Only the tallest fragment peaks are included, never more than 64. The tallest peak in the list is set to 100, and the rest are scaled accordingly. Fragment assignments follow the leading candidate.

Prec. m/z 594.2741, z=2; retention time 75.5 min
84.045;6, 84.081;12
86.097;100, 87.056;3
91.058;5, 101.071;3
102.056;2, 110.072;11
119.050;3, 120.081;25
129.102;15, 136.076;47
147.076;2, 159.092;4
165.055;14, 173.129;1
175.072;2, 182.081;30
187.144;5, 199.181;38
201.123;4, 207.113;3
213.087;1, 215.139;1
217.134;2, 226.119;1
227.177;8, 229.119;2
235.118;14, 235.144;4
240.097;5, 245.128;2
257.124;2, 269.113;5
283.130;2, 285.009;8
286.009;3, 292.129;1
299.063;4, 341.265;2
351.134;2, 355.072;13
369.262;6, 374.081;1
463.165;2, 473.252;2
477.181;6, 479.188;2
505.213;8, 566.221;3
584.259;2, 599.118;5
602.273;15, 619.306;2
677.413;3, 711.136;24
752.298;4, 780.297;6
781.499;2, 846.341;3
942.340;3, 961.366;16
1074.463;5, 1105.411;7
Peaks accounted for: 182.081 [y1+ +Y]; 505.213 [y3+ +HW]; 602.273 [y4+ +P]; 846.341 [y6+ +DE]; 961.366 [y7+ +D]; 1074.463 [y8+ +L]; 227.177 [b2+ +LL]; 584.259 [y4-H2O+]; 199.181 [a2+]; 201.123 [int. LD-CO]; 229.119 [int. LD]; 235.118 [int. PH]; 479.188 [int. DEPH]; 84.045 [imm. E-H2O]; 86.097 [imm. L/I]; 102.056 [imm. E]; 110.072 [imm. H]; 136.076 [imm. Y]; 159.092 [imm. W]
Interpretation: LLDDEPHWY
Assignment confidence: firm, 99%
Modified residues: none; Formula: C56H74N12O17; Calculated monoisotopic mass: 1186.5295 Da; Matched intensity: 58%; Bonds covered: 6 of 8; Precursor neutral mass: 1186.534 Da

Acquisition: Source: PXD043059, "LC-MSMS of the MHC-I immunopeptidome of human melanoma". Organism: Homo sapiens. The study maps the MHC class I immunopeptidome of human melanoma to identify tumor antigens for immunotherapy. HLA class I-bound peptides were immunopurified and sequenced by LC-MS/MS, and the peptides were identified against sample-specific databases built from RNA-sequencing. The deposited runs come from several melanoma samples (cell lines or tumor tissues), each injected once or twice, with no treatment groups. Experimental condition: extract: MHC class I immunoprecipitated peptides. Digestion enzyme: none used. Instrument used: orbitrap.